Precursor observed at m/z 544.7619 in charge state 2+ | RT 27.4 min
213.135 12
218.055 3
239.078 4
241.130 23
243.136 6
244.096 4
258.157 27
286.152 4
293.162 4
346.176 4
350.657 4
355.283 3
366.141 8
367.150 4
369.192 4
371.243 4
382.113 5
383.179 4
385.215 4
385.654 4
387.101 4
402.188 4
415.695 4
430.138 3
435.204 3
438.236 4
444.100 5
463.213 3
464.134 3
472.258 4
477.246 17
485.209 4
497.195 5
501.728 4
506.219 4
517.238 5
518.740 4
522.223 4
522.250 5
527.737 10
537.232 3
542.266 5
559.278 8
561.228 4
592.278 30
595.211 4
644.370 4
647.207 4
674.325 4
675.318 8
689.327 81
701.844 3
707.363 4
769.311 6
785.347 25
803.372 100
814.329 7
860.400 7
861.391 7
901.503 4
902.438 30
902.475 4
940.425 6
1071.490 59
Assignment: WVNPDC(+57.02)GLK
How sure: confident, 99%
PTMs: carbamidomethylation on C6
Chemical formula: C48H73N13O14S
Precursor mass error: -2.6 ppm
Matched intensity: 45%
Bond coverage: 5 of 8
Protein match: 5-methyltetrahydropteroyltriglutamate--homocysteine methyltransferase (metE, Q9AAW1)
Residues: 745-753
Peak labels:
213.135 12 ?
218.055 3 ?
239.078 4 ?
241.130 23 ?
243.136 6 ?
244.096 4 ?
258.157 27 a2
286.152 4 b2
293.162 4 ?
346.176 4 ?
350.657 4 ?
355.283 3 ?
366.141 8 ?
367.150 4 ?
369.192 4 ?
371.243 4 ?
382.113 5 ?
383.179 4 ?
385.215 4 ?
385.654 4 ?
387.101 4 ?
402.188 4 y7(2+)
415.695 4 ?
430.138 3 int PDC(+57.02)G
435.204 3 ?
438.236 4 ?
444.100 5 ?
463.213 3 ?
464.134 3 ?
472.258 4 ?
477.246 17 y4
485.209 4 ?
497.195 5 ?
501.728 4 ?
506.219 4 ?
517.238 5 ?
518.740 4 ?
522.223 4 ?
522.250 5 ?
527.737 10 ?
537.232 3 ?
542.266 5 ?
559.278 8 ?
561.228 4 ?
592.278 30 y5
595.211 4 ?
644.370 4 ?
647.207 4 ?
674.325 4 ?
675.318 8 ?
689.327 81 y6
701.844 3 ?
707.363 4 ?
769.311 6 ?
785.347 25 ?
803.372 100 y7
814.329 7 ?
860.400 7 ?
861.391 7 ?
901.503 4 ?
902.438 30 y8
902.475 4 ?
940.425 6 ?
1071.490 59 ?

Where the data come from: Sample organism: Caulobacter vibrioides NA1000. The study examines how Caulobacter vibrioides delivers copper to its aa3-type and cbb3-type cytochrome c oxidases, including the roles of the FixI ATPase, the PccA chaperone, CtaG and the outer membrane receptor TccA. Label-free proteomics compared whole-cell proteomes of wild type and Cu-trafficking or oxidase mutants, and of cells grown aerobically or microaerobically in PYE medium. Conditions of this sample: strain: NA1000; material: whole cells. Proteins were cut into peptides with trypsin. Spectrometer: timsTOF Pro.